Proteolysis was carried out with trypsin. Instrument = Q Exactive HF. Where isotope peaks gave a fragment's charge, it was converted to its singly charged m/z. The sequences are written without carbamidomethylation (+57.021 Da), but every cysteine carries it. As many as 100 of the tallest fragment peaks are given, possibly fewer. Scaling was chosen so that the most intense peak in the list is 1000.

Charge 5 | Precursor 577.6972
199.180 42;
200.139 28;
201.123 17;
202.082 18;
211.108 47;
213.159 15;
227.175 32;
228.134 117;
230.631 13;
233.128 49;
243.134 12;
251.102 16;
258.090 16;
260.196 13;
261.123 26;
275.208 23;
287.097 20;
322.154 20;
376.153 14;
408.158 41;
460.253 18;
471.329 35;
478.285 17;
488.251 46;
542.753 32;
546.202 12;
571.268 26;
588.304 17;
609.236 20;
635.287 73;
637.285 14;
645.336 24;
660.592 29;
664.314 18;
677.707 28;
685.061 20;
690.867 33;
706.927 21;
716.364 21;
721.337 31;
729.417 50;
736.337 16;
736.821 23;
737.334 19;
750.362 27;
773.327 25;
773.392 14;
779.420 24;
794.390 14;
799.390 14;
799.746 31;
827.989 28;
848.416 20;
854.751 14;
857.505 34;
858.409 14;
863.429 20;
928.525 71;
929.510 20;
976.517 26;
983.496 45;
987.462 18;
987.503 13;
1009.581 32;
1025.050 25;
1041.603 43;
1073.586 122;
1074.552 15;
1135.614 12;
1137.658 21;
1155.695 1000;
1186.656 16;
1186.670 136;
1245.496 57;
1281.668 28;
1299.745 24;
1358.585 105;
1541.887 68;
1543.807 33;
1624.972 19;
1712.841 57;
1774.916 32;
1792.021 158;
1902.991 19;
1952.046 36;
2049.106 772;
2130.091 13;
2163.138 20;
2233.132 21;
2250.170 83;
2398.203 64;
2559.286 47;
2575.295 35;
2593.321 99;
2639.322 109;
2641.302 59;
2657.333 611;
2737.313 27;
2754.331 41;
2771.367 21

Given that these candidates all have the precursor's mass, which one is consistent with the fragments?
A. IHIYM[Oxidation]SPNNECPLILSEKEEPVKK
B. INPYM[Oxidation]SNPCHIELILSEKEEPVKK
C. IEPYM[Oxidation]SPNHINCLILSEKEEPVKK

B
Per candidate, the matched b and y ions number 11 for A, 24 for B and 11 for C.

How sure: 99%
Peak labels: 275.208 is y2 | 471.329 is y4 | 729.417 is y6 | 857.505 is y7 | 1073.586 is y9 | 1186.670 is y10 | 1299.745 is y11 | 706.927 is y12²⁺ | 1541.887 is y13 | 827.989 is y14²⁺ | 1792.021 is y15 | 1952.046 is y16 | 976.517 is y16²⁺ | 2049.106 is y17 | 1025.050 is y17²⁺ | 2163.138 is y18 | 2250.170 is y19 | 799.746 is y20³⁺ | 2657.333 is y22 | 2771.367 is y23 | 228.134 is b2 | 488.251 is b4 | 635.287 is b5 | 736.821 is b12²⁺ | 2233.132 is y19-NH3 | 2593.321 is y22-CH4SO | 2639.322 is y22-H2O | 2754.331 is y23-NH3 | 211.108 is b2-NH3 | 200.139 is a2 | 460.253 is a4 | 199.180 is int LI-CO | 201.123 is int LS | 202.082 is int SN | 227.175 is int LI | 233.128 is int PY-CO | 243.134 is int IE | 258.090 is int PC | 261.123 is int PY | 408.158 is int PYM[Oxidation] | 609.236 is int PYM[Oxidation]SN | 750.362 is int PCHIEL